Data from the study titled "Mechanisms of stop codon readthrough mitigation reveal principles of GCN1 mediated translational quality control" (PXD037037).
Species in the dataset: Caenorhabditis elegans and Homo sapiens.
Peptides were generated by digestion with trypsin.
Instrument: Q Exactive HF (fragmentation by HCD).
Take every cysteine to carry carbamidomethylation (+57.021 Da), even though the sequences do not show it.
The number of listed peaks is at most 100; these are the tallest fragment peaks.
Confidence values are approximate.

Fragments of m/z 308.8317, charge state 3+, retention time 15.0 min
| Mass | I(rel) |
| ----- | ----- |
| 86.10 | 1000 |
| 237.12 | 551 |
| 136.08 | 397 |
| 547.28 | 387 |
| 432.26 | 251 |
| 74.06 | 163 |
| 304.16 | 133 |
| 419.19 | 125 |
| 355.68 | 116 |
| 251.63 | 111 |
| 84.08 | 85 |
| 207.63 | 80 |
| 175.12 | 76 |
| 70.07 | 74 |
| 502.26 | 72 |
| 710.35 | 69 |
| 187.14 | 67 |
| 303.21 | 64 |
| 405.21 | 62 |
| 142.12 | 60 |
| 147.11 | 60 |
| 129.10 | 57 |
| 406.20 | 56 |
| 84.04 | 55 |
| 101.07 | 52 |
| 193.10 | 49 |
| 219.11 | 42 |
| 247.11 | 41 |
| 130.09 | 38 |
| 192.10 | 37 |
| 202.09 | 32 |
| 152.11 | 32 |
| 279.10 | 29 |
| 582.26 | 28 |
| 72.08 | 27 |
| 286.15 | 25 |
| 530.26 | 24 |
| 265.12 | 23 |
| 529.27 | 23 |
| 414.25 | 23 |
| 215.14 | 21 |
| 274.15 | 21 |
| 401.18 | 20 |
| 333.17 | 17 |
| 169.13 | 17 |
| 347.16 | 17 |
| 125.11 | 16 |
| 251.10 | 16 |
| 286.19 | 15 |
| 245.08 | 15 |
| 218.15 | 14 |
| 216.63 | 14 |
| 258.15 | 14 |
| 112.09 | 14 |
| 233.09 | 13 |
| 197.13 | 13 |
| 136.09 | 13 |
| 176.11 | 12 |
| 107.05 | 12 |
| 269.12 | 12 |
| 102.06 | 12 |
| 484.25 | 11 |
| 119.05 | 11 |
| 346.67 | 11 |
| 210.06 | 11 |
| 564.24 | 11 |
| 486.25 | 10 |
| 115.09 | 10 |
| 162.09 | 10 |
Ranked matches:
- LTYDERK	99%
Mods: none; Formula: C40H65N11O14; Monoisotopic mass: 923.4712 Da; Mass error: +2.2 ppm; Backbone bonds with an ion: 6 of 6; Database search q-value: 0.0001; From protein: Large ribosomal subunit protein uL18 (rpl-5, P49405); Protein positions: 269-275; Organism: Caenorhabditis elegans; Precursor neutral mass: 923.473 Da; Order taken from the database: none
Fragment ions: 147.11 is y1 | 74.06 is y1++ | 303.21 is y2 | 432.26 is y3 | 216.63 is y3++ | 547.28 is y4 | 274.15 is y4++ | 710.35 is y5 | 355.68 is y5++ | 406.20 is y6++ | 215.14 is b2 | 129.10 is y1-H2O | 130.09 is y1-NH3 | 286.19 is y2-NH3 | 414.25 is y3-H2O | 207.63 is y3-H2O++ | 529.27 is y4-H2O | 530.26 is y4-NH3 | 346.67 is y5-H2O++ | 347.16 is y5-NH3++ | 197.13 is b2-H2O | 187.14 is a2 | 237.12 is int TY-CO | 245.08 is int DE | 247.11 is int TY-H2O | 251.10 is int YD-CO | 265.12 is int TY | 279.10 is int YD | 286.15 is int ER | 401.18 is int DER | 564.24 is int YDER | 84.04 is imm E-H2O | 84.08 is imm K-NH3 | 86.10 is imm L/I | 102.06 is imm E | 112.09 is imm R-NH3 | 136.08 is imm Y